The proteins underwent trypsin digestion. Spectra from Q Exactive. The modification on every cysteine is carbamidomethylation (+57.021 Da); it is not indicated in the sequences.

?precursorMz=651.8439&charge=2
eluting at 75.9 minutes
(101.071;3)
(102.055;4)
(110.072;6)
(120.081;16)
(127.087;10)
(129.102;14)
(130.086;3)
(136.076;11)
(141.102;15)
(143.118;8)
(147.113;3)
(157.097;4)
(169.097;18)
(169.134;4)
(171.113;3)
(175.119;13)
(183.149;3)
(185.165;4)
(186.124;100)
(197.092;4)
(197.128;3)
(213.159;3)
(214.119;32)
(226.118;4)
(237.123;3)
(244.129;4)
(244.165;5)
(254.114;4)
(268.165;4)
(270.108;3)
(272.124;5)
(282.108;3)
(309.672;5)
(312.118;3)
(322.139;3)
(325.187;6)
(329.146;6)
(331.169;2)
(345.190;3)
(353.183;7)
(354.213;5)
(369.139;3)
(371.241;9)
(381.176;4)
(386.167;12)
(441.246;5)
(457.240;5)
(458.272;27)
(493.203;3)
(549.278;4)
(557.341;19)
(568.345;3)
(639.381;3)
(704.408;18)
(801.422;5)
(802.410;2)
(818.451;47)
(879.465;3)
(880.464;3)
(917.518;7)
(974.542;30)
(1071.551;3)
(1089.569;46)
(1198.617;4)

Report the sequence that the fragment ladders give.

The precursor ion at m/z 651.8439 carries charge 2+, so its neutral mass is 1301.673 Da.

y ladder, starting at 19.018 for water plus a proton, read from the C-terminus:
y1 175.119: +156.101 = R
y3 371.241: +196.122 = perhaps P + V (order unknown)
y4 458.272: +87.031 = S
y5 557.341: +99.069 = V
y6 704.408: +147.067 = F
y7 818.451: +114.043 = N
y8 917.518: +99.067 = V
y9 974.542: +57.024 = G
y10 1089.569: +115.027 = D
What remains between the final y ion and the whole peptide (MH+)? 213.11 = perhaps G + R, or N + V (order unknown)

b ions, from the N-terminus, starting at a proton (1.007):
b2 214.119: +213.112 = perhaps G + R, or N + V (order unknown)
b3 329.146: +115.027 = D
b4 386.167: +57.021 = G

From these steps alone: [213.112 Da]DGVNFVS[196.122 Da]R.

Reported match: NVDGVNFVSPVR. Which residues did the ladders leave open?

213.112 Da is NV, whose residues add up to 213.111.
196.122 Da is PV, whose residues add up to 196.121.
Whole peptide: calculated 1301.673 Da, measured 1301.673.

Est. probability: 99%
Interpreted peaks: [(120.081, "imm F"), (129.102, "internal GV-CO"), (157.097, "internal GV"), (169.134, "internal PV-CO"), (175.119, "y1"), (186.124, "a2"), (197.092, "b2-NH3"), (197.128, "internal PV"), (214.119, "b2"), (272.124, "internal VDG"), (312.118, "b3-NH3"), (329.146, "b3"), (354.213, "y3-NH3"), (369.139, "b4-NH3"), (371.241, "y3"), (386.167, "b4"), (441.246, "y4-NH3"), (458.272, "y4"), (557.341, "y5"), (704.408, "y6"), (801.422, "y7-NH3"), (818.451, "y7"), (917.518, "y8"), (974.542, "y9"), (1071.551, "y10-H2O"), (1089.569, "y10")]